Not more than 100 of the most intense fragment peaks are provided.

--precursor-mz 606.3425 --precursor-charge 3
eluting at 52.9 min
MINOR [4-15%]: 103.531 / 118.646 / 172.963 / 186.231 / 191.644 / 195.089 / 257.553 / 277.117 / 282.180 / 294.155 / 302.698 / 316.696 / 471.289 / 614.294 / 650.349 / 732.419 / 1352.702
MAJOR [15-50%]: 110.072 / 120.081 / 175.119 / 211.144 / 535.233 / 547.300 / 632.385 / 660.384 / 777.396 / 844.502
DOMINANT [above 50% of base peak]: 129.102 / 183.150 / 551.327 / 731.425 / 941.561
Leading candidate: EDPLKGHVPLALC(+57.02)VLR
Match confidence: fairly high
PTMs: carbamidomethylation on C13; Calculated mass: 1816.0029 Da; Precursor mass error: +1.5 ppm; Intensity explained: 62%; Cleavages seen: 7 of 15; Taxon: Homo sapiens; Observed mass: 1816.006 Da; Order taken from the database: E1-H7, C13-L15
Annotated peaks: 110.072 is imm(H); 175.119 is y1; 183.150 is PL-28 internal; 195.089 is GH internal; 211.144 is PL internal; 282.180 is PLA internal; 294.155 is GHV internal; 471.289 is y8^2; 547.300 is y4; 632.385 is PLKGHV internal; 660.384 is y5; 731.425 is y6; 777.396 is b7; 844.502 is y7; 941.561 is y8

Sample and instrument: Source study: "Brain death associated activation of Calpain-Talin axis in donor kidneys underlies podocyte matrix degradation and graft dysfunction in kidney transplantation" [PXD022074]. Sample origin: Homo sapiens. The sample: run type: fraction series; material: kidney cortex biopsy, pooled; fraction: gel slice 11. Cleavage enzyme: trypsin. What were the spectra measured on? Q Exactive HF.